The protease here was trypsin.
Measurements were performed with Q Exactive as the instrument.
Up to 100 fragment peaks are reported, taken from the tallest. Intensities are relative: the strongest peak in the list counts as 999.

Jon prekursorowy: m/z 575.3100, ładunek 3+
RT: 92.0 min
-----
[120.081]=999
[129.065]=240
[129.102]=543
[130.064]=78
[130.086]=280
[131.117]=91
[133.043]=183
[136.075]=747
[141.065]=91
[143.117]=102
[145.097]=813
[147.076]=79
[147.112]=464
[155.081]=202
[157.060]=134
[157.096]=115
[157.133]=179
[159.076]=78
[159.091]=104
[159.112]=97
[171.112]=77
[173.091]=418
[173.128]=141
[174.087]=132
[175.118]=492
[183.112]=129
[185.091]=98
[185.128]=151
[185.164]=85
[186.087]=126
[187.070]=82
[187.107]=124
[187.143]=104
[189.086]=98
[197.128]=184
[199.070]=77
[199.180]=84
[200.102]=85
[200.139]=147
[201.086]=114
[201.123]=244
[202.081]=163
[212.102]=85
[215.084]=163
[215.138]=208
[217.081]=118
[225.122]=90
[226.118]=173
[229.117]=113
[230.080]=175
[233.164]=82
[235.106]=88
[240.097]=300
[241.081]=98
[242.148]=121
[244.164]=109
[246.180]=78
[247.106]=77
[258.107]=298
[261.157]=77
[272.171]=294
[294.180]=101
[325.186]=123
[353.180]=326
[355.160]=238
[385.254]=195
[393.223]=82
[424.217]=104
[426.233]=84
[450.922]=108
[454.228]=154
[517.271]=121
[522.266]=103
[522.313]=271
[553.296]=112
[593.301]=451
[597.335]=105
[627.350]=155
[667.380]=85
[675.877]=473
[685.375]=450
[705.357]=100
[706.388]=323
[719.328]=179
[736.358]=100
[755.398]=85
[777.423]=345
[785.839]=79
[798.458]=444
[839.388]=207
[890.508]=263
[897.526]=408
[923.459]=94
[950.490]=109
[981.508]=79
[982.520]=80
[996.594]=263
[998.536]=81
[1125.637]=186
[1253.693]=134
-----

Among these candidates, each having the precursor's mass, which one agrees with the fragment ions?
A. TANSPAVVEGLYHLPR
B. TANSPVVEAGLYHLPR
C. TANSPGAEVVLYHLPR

The answer is C. The b and y ions that match come to 10 for A, 10 for B and 13 for C.

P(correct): 99%
Marked peaks:
- imm Y, 136.08
- a2, 145.10
- b2-H2O, 155.08
- b2, 173.09
- y1, 175.12
- internal-PGA, 226.12
- internal-GAE-H2O, 240.10
- internal-GAE, 258.11
- y2, 272.17
- internal-PGAE, 355.16
- y3, 385.25
- internal-PGAEV, 454.23
- y4, 522.31
- internal-PGAEVV, 553.30
- y11++, 627.35
- y12++, 675.88
- y5, 685.38
- y6, 798.46
- y7, 897.53
- y8, 996.59
- y9, 1125.64
- y11, 1253.69